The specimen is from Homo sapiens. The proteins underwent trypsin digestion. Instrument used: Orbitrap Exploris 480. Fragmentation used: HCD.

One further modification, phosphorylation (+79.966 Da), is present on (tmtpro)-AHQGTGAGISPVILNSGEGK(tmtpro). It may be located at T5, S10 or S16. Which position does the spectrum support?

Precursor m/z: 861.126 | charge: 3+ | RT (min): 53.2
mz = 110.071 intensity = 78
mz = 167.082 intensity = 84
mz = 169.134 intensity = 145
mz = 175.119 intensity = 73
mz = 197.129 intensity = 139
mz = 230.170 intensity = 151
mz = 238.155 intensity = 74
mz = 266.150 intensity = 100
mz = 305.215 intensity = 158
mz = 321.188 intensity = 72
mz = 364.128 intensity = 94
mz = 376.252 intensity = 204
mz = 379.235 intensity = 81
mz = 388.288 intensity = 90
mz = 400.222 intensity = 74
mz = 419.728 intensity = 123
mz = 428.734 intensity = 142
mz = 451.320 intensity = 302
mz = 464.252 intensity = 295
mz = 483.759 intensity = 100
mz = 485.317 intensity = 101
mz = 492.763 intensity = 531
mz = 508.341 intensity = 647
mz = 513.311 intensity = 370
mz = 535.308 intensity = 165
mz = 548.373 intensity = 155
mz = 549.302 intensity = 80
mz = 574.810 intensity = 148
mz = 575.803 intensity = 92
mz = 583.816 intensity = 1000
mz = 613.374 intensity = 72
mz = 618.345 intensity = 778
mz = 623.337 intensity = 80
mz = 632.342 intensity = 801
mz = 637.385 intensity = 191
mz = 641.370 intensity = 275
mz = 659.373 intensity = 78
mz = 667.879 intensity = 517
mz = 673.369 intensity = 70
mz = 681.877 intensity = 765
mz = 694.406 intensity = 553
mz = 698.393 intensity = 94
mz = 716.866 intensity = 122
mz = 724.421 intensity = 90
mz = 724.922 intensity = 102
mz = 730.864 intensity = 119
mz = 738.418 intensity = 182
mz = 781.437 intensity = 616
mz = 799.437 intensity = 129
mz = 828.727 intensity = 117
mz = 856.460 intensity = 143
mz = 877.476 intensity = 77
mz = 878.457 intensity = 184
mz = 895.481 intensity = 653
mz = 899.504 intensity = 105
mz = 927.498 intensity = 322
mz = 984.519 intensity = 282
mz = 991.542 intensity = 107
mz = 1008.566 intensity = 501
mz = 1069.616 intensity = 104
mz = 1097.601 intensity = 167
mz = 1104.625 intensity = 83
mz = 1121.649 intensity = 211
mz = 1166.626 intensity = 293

Agreement with b7^2 at 464.252, b8^2 at 492.763 and b7 at 927.498 is found for S10 but not for T5. The observation of b12^2 at 730.864, y7 at 1008.566 and y8 at 1121.649 is consistent with S10 and inconsistent with S16. The modified site is S10, giving (tmtpro)-AHQGTGAGIS(ph)PVILNSGEGK(tmtpro).

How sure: 99%
Assigned peaks: 110.07: immonium H, 169.13: int. PV-CO, 197.13: int. PV, 305.22: cleaved tag, 321.19: b3^2, 364.13: int. S(ph)PV, 376.25: b1, 400.22: b5^2, 419.73: b6-H2O^2, 428.73: b6^2, 451.32: y1, 464.25: b7^2, 483.76: b8-H2O^2, 485.32: a2, 492.76: b8^2, 508.34: y2, 513.31: b2, 549.30: b9^2, 583.82: b10-H3PO4^2, 613.37: a3, 632.34: b11-H3PO4^2, 637.39: y3, 641.37: b3, 681.88: b12-H3PO4^2, 694.41: y4, 698.39: b4, 730.86: b12^2, 738.42: b13-H3PO4^2, 781.44: y5, 799.44: b5, 856.46: b6, 877.48: y6-H2O, 878.46: y6-NH3, 895.48: y6, 899.50: a7, 927.50: b7, 984.52: b8, 991.54: y7-NH3, 1008.57: y7, 1097.60: b9, 1104.63: y8-NH3, 1121.65: y8, 1166.63: b10-H3PO4